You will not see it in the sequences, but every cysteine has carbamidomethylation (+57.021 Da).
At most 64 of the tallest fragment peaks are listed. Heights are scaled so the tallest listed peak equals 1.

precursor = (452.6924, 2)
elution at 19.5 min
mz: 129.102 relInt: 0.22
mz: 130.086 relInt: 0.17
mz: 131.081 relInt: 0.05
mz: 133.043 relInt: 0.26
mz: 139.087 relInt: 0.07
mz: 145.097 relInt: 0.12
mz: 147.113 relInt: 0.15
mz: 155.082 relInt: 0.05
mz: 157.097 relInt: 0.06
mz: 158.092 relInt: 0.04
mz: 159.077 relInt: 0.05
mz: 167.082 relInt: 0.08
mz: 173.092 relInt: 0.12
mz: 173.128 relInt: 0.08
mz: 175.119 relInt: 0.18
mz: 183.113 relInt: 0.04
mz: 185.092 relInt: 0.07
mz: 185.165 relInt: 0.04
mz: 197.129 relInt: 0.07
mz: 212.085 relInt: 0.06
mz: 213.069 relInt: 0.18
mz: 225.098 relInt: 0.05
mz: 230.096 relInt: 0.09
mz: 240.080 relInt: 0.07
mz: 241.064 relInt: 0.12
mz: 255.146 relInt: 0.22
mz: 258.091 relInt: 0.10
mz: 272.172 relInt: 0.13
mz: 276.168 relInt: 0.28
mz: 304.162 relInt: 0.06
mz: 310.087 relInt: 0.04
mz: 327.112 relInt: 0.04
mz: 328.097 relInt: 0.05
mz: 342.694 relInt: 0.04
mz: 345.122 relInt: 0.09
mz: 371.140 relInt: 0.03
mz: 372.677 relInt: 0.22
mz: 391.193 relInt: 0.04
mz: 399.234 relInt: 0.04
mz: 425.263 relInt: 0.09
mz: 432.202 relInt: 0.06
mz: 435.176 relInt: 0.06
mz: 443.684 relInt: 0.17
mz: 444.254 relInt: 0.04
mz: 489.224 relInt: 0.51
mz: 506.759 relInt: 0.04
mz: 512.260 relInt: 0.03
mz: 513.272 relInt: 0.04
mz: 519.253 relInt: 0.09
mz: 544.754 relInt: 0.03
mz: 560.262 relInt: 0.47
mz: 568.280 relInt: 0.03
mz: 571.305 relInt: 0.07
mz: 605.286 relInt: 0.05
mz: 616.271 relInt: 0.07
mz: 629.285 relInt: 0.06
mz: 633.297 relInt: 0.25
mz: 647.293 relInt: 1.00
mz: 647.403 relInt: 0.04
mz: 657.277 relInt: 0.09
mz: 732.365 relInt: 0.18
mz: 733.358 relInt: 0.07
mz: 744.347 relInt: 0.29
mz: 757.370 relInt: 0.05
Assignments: 175.119: y1 | 272.172: y2 | 432.202: y3 | 489.224: y4 | 560.262: y5 | 647.293: y6 | 744.347: y7 | 372.677: y7^2+ | 258.091: b2 | 345.122: b3 | 158.092: y1-NH3 | 255.146: y2-NH3 | 629.285: y6-H2O | 240.080: b2-H2O | 327.112: b3-H2O | 133.043: a1 | 230.096: a2 | 443.684: prec-H2O^2+ | 131.081: int SA-CO | 157.097: int PS-CO | 159.077: int SA | 167.082: int PS-H2O | 185.092: int PS
Interpretation: CPSAGCPR
ID confidence: secure
Chemical formula: C34H57N13O12S2
Calculated monoisotopic mass: 903.3691 Da
Protein match: Solute carrier family 15 member 3 (SLC15A3, Q8IY34)
Location: 143-150
Taxon: Homo sapiens
Measured neutral mass: 903.370 Da
Termini: one end was not made by the enzyme
Order not shown by the fragments: none

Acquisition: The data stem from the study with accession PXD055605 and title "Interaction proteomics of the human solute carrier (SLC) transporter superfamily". Taxon: Homo sapiens. Recorded for this sample: strain: HEK 293 Jump In T-REx; material: cells; genotype: overexpression of strep-HA-tagged SLC15A3; treatment: doxycycline induction; dose: 1 µg/mL doxycycline; time: 24 h induction; medium: high-glucose DMEM with 10% FBS; extract: StrepTactin affinity purification. Digestion of the proteins employed trypsin. The fragmentation method was HCD, and the measurements were made on Q Exactive.